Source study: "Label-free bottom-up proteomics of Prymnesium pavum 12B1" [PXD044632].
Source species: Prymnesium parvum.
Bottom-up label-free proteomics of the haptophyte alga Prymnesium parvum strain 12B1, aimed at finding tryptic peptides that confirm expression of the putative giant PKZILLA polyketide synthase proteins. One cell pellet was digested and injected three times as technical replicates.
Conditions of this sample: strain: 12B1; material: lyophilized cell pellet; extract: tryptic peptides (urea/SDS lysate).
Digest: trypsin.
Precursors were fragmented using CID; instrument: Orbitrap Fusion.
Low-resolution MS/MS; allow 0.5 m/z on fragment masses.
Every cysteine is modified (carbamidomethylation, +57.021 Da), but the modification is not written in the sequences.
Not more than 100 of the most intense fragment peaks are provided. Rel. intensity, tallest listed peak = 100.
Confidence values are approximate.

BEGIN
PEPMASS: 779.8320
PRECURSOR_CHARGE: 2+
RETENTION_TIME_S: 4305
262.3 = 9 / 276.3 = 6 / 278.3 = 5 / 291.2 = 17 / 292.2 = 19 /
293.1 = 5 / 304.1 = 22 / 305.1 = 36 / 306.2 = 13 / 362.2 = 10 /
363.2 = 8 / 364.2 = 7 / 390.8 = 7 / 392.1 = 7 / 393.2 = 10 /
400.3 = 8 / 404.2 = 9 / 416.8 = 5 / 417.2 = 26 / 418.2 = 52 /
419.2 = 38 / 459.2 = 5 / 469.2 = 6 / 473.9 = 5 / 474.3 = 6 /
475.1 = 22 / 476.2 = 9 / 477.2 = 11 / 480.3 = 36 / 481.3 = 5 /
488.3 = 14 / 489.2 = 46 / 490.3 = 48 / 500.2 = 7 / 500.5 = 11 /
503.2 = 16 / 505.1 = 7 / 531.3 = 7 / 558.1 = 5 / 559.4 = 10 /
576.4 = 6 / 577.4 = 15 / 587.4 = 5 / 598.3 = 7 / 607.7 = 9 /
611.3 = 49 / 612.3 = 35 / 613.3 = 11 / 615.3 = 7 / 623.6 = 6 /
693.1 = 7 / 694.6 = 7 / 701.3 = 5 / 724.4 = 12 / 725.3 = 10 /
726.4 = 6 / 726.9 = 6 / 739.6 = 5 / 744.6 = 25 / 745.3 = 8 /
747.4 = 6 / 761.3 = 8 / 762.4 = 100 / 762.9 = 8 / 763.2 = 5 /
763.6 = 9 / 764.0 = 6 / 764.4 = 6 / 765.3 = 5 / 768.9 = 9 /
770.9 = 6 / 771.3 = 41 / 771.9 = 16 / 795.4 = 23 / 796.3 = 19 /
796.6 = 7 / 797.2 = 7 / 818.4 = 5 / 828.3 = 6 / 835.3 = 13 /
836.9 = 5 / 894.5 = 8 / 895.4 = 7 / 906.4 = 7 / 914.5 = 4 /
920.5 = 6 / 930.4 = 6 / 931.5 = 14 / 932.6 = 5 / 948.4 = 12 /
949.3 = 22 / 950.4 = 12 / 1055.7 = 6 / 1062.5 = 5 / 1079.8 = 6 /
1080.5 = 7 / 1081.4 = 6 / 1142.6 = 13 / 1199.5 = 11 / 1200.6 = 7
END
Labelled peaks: 262.3 (y2); 393.2 (y3); 480.3 (y4); 611.3 (y5); 724.4 (y6); 795.4 (y7); 894.5 (y8); 418.2 (b5); 505.1 (b6); 835.3 (b9); 948.4 (b10); 400.3 (b5-H2O); 930.4 (b10-H2O); 477.2 (a6); 770.9 (precursor-H2O^2); 481.3 (y4 M+1)
Peptide candidates:
* SSDAGSCVAIMSMSR | secure
Bonds covered: 9 of 14
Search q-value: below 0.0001
Taxon: Prymnesium parvum
Order not fixed by the main ion series: S1-G5, S14-R15